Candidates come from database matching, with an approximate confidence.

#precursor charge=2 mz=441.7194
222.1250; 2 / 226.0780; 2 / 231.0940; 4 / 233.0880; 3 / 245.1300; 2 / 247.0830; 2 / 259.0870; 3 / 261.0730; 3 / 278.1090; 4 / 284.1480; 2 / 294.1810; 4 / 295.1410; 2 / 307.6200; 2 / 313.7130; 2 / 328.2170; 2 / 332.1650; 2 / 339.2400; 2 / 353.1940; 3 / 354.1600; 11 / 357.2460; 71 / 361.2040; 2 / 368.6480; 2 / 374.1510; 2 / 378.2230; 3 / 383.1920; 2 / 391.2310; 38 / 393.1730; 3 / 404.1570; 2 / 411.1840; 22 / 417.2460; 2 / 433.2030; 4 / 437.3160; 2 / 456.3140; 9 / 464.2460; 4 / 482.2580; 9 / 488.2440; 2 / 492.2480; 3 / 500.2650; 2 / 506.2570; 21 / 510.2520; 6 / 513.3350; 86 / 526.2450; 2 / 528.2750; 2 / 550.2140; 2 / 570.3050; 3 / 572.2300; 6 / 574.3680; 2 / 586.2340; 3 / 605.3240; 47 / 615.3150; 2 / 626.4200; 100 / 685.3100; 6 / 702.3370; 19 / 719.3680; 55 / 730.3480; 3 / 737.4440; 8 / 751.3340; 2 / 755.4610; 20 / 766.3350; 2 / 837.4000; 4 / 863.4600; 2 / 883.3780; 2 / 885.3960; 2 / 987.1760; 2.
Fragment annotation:
278.1090 b(2)
294.1810 y(2)
391.2310 y(3)
433.2030 precursor-NH3^2
488.2440 y(4)-H2O
506.2570 y(4)
572.2300 b(5)-NH3
605.3240 y(5)
702.3370 y(6)-NH3
719.3680 y(6)
Proposed peptides:
  YNVDPFK | 0.98
Modified residues: none | Elemental formula: C42H59N9O12 | Theoretical neutral mass: 881.4283 Da | Share of listed intensity explained: 31% | Bonds covered: 5 of 6 | Organism: Periconia digitata | Observed mass: 881.424 Da

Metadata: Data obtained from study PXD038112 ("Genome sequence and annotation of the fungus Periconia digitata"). The sample analysed here came from Periconia digitata. Experimental condition: strain: Y3 (CNCM I-4278); material: mycelium. For digestion, trypsin was used. Source instrument: timsTOF Pro.